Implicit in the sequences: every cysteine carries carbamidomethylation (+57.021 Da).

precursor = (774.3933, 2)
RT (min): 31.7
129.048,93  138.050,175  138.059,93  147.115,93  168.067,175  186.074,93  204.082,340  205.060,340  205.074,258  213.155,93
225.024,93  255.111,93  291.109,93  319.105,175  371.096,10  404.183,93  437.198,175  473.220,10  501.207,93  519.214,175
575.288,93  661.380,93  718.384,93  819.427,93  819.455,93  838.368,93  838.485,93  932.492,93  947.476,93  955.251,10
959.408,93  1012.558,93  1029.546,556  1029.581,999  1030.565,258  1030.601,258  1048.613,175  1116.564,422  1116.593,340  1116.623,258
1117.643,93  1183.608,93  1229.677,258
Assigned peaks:
661.380 → y6
718.384 → y7 +G
819.427 → y8 +T
932.492 → y9 +L
1029.581 → y10 +P
1116.593 → y11 +S
1229.677 → y12 +L
205.060 → b2 +M[+15.9949]G
319.105 → b3 +N
519.214 → b5 +LS
1012.558 → y10-17
255.111 → b3-64
501.207 → b5-18
291.109 → a3
1030.601 → y10+i
Candidate: M[+15.9949]GNLSPLTGTSGQIR
Match probability: 99%
Modifications: oxidation on M1 | Molecular formula: C63H110N20O23S | Calculated mass: 1546.7773 Da | Mass error: -3.4 ppm | Backbone bonds with an ion: 8 of 14 | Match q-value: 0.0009 | Order not shown by the fragments: M1-G2, T10-R15

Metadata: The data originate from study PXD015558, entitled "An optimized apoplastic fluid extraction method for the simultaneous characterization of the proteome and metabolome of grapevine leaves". Organism: Vitis vinifera. Digestion of the proteins employed trypsin. Acquisition was done on TripleTOF 6600.